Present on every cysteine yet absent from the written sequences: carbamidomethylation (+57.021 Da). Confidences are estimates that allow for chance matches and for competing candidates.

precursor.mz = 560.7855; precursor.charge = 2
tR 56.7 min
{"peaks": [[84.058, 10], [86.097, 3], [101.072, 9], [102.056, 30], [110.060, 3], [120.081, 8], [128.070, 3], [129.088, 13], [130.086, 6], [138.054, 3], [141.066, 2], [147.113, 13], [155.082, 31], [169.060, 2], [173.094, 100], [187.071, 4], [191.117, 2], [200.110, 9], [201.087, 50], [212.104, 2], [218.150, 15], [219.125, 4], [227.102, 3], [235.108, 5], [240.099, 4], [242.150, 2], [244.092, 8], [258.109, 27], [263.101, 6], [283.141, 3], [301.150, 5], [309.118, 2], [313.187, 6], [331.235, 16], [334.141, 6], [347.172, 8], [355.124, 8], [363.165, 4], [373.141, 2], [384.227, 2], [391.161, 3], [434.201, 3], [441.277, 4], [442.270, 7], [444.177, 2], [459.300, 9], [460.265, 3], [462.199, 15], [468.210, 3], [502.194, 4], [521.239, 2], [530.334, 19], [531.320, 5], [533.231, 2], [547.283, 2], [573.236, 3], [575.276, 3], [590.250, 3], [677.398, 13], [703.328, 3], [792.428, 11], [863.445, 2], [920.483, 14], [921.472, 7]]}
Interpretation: AEGADFAQLAK
Match probability: 99%
Runners-up: none in contention
Formula: C49H77N13O17
Mass error: +0.4 ppm
Matched intensity: 74%
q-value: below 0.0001
Source protein: Foldase protein PrsA (prsA, Q04KU8)
Protein's organism: Streptococcus pneumoniae
Precursor neutral mass: 1119.556 Da
Order not shown by the fragments: A1-E2
What each peak is:
86.097  Imm-L/I
101.072  Imm-Q
102.056  Imm-E
120.081  Imm-F
130.086  y1-NH3
147.113  y1
169.060  int. EG-H2O
173.094  a2
187.071  int. EG
201.087  b2
218.150  y2
235.108  int. DF-CO
240.099  b3-H2O
242.150  int. QL
244.092  int. GAD
258.109  b3
263.101  int. DF
313.187  int. AQL
331.235  y3
334.141  int. ADF
347.172  int. FAQ
384.227  int. AQLA
391.161  int. GADF
442.270  y4-NH3
444.177  b5
459.300  y4
462.199  int. DFAQ
530.334  y5
573.236  b6-H2O
677.398  y6
792.428  y7
920.483  y9

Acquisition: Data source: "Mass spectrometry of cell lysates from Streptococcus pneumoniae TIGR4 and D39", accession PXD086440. Species listed for the study: Streptococcus pneumoniae TIGR4 and Streptococcus pneumoniae D39. Sample details: strain: TIGR4; genotype: wild type; material: cell lysate; extract: size-exclusion fractions 4-5, >10 kDa, SDS-PAGE band. Enzymatic digestion was performed using trypsin. The instrument in this experiment was Q Exactive HF.